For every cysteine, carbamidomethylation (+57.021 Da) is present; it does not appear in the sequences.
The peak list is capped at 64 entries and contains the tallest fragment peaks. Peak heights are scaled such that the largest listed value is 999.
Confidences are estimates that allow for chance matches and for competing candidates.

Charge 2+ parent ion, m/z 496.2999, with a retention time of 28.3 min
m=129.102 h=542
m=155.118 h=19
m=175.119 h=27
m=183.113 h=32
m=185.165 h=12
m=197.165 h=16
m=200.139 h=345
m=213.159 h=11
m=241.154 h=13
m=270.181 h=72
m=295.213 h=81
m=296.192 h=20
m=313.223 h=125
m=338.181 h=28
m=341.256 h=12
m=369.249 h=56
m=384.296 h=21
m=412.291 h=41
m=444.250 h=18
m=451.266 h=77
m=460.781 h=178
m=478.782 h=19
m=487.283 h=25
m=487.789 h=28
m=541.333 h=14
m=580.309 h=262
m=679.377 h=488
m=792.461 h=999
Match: AKLVELYR
Certainty: confident
Other possibilities: nothing close
Chemical formula: C46H78N12O12 | Theoretical neutral mass: 990.5862 Da | Matched intensity: 78% | Observed mass: 990.585 Da
Labelled peaks: 175.119 is y1, 338.181 is y2, 451.266 is y3, 580.309 is y4, 679.377 is y5, 792.461 is y6, 460.781 is y7++, 200.139 is b2, 313.223 is b3, 412.291 is b4, 541.333 is b5, 183.113 is b2-NH3, 295.213 is b3-H2O, 384.296 is a4, 487.789 is precursor-NH3++, 185.165 is int LV-CO, 213.159 is int LV, 341.256 is int KLV

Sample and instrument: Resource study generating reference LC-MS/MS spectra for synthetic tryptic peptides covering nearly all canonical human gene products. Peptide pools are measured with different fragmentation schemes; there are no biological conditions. The sample: run type: standard. Fragmentation by HCD. These are synthetic peptides, not a digest.